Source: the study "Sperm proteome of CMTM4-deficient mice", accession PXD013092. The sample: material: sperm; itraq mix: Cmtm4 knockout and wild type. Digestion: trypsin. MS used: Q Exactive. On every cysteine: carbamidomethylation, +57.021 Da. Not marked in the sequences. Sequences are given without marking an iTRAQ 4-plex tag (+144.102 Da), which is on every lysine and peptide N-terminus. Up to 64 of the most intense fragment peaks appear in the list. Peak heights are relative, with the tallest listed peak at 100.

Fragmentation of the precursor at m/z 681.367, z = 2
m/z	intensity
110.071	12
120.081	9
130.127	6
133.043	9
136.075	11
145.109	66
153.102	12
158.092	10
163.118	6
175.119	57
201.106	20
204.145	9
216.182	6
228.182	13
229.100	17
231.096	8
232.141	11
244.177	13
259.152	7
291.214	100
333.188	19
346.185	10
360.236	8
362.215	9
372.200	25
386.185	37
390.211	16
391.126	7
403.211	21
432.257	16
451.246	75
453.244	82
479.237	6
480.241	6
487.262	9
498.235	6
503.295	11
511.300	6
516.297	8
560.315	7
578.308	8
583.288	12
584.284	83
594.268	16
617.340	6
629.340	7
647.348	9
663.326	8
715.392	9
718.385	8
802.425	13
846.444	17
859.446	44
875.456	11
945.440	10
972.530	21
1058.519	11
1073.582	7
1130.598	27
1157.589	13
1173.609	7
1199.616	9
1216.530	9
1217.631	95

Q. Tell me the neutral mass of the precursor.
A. 1360.719 Da. Working: subtract the proton mass 1.00728 from the m/z, then multiply by 2.

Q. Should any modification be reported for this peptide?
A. No reportable modification.

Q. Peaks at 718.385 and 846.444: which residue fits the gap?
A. It works out to 128.059, which fits glutamine (Q) (residue mass 128.059).

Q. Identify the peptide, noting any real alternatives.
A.
1. SGTLGSAQLPMR (0.99)

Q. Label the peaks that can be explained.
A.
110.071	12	unknown
120.081	9	unknown
130.127	6	unknown
133.043	9	unknown
136.075	11	unknown
145.109	66	tag ion
153.102	12	unknown
158.092	10	y(1)-NH3
163.118	6	unknown
175.119	57	y(1)
201.106	20	unknown
204.145	9	a(1)
216.182	6	unknown
228.182	13	unknown
229.100	17	unknown
231.096	8	unknown
232.141	11	b(1)
244.177	13	unknown
259.152	7	unknown
291.214	100	unknown
333.188	19	unknown
346.185	10	unknown
360.236	8	unknown
362.215	9	a(3)
372.200	25	b(3)-H2O
386.185	37	y(3)-NH3
390.211	16	b(3)
391.126	7	unknown
403.211	21	y(3)
432.257	16	unknown
451.246	75	unknown
453.244	82	unknown
479.237	6	unknown
480.241	6	unknown
487.262	9	unknown
498.235	6	unknown
503.295	11	b(4)
511.300	6	unknown
516.297	8	y(4)
560.315	7	b(5)
578.308	8	unknown
583.288	12	unknown
584.284	83	unknown
594.268	16	unknown
617.340	6	unknown
629.340	7	b(6)-H2O
647.348	9	b(6)
663.326	8	unknown
715.392	9	y(6)
718.385	8	b(7)
802.425	13	y(7)
846.444	17	b(8)
859.446	44	y(8)
875.456	11	unknown
945.440	10	unknown
972.530	21	y(9)
1058.519	11	unknown
1073.582	7	y(10)
1130.598	27	y(11)
1157.589	13	unknown
1173.609	7	unknown
1199.616	9	unknown
1216.530	9	unknown
1217.631	95	unknown

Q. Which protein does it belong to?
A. Receptor accessory protein 6 (Reep6, D3YTR1), residues 418 to 429.

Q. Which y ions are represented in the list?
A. y1, y3, y4, y6, y7, y8, y9, y10 and y11.

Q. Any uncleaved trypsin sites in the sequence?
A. No, none.

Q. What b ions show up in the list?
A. b1, b3, b4, b5, b6, b7 and b8.